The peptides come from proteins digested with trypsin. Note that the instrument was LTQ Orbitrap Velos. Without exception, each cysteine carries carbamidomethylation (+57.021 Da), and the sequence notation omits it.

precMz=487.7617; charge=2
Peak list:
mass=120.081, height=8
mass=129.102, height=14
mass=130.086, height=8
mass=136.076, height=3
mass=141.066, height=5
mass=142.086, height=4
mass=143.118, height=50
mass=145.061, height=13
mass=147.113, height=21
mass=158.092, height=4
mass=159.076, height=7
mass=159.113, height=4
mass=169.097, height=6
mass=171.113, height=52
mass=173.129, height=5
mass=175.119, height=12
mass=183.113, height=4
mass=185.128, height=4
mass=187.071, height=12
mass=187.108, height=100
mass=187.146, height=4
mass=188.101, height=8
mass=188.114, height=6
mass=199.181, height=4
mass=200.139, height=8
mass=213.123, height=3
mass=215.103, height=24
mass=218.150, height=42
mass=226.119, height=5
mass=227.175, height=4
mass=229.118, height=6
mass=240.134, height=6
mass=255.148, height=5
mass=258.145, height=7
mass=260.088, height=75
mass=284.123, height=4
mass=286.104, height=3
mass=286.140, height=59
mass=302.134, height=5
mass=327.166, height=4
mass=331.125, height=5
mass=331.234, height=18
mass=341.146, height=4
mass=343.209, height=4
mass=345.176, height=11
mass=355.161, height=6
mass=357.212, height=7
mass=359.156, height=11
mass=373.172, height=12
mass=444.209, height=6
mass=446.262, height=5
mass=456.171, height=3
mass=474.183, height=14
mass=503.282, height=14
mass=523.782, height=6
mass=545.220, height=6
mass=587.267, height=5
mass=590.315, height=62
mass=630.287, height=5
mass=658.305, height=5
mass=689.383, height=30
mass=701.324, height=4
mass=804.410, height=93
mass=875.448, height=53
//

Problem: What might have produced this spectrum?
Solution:
#1 VADVSGDIAK (prob. 0.99)

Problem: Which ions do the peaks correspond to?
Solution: 187.108 int VS, 804.410 y8, 260.088 int SGD, 590.315 y6, 286.140 b3, 875.448 y9, 171.113 b2, 143.118 a2, 218.150 y2, 689.383 y7, 215.103 int DV, 147.113 y1, 331.234 y3, 129.102 y1-H2O, 503.282 y5, 145.061 int SG, 187.071 int AD, 373.172 int ADVS, 359.156 int DVSG, 130.086 y1-NH3, 200.139 y2-H2O, 258.145 a3, 159.076 int AD-CO, 229.118 int DI, 169.097 int VS-H2O, 302.134 int DVS, 446.262 y4, 159.113 int VS-CO, 284.123 int DVS-H2O, 185.128 int IA

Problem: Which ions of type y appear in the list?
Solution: y1, y2, y3, y4, y5, y6, y7, y8 and y9.

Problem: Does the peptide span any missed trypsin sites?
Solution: Zero.

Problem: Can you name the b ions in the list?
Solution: b2 and b3.

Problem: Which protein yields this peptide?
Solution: Staphylococcal nuclease domain-containing protein 1 (MGAL_10B092222A, A0A8B6CGD1), residues 551 to 560.